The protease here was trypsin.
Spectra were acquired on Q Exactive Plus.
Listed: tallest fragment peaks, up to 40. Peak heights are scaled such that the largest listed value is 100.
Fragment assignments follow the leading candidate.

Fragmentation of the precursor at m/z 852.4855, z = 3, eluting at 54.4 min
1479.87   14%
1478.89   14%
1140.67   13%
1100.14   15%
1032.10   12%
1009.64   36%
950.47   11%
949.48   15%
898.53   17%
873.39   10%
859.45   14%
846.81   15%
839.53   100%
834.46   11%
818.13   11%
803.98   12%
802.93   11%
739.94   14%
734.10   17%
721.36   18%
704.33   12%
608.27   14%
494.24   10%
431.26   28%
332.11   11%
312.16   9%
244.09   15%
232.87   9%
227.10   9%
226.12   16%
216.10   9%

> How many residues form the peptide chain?
Number of residues: 23.

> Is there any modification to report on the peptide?
No modification to report.

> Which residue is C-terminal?
That is lysine (K).

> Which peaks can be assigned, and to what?
431.26 y4; 839.53 y8; 1009.64 y10; 1140.67 y11; 1478.89 y14; 739.94 y14^2; 803.98 y15^2; 1100.14 y20^2; 244.09 b2; 494.24 b4; 608.27 b5; 721.36 b6; 834.46 b7; 949.48 b8; 704.33 b6-17; 216.10 a2; 846.81 precursor-17^3; 226.12 PQ internal

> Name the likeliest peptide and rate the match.
NELHNLLDKPQLMGIPVLVLGNK
Confidence: 0.99

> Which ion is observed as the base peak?
m/z: 839.53 | Ion: y8 | Description: the last 8 residues (PVLVLGNK), charge 1+